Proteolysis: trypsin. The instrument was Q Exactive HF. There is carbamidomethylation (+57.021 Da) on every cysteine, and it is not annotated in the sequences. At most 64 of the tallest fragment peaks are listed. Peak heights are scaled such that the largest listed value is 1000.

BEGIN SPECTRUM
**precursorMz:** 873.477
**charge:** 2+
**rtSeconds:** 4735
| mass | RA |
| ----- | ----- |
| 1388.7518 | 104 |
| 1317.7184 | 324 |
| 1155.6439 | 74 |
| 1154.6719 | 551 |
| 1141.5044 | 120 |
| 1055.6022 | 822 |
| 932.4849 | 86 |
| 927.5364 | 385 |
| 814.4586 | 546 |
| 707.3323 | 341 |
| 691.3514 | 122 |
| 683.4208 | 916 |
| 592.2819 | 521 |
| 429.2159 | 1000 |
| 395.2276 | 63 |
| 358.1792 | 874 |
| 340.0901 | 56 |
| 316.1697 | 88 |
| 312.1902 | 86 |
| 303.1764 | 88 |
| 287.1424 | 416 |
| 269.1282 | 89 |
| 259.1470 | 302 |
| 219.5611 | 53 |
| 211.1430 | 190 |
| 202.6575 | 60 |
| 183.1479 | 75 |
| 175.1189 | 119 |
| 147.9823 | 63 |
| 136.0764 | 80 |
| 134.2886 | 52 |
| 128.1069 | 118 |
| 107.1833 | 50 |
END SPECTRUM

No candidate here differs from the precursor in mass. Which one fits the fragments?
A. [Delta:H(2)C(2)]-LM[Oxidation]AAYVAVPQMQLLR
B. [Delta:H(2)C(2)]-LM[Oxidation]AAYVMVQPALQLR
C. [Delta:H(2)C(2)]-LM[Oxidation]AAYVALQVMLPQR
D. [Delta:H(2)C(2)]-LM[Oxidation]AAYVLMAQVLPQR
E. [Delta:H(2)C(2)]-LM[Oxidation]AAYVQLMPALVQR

Select E ([Delta:H(2)C(2)]-LM[Oxidation]AAYVQLMPALVQR). Totals of matched b and y ions: 10 for A, 10 for B, 11 for C, 11 for D and 15 for E.

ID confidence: 90%
Fragment annotation:
| m/z | ion |
|---|---|
| 136.0764 | Imm-Y |
| 175.1189 | y1 |
| 259.1470 | a2 |
| 269.1282 | b2-H2O |
| 287.1424 | b2 |
| 303.1764 | y2 |
| 358.1792 | b3 |
| 429.2159 | b4 |
| 592.2819 | b5 |
| 683.4208 | y6 |
| 691.3514 | b6 |
| 814.4586 | y7 |
| 927.5364 | y8 |
| 932.4849 | b8 |
| 1055.6022 | y9 |
| 1154.6719 | y10 |
| 1317.7184 | y11 |
| 1388.7518 | y12 |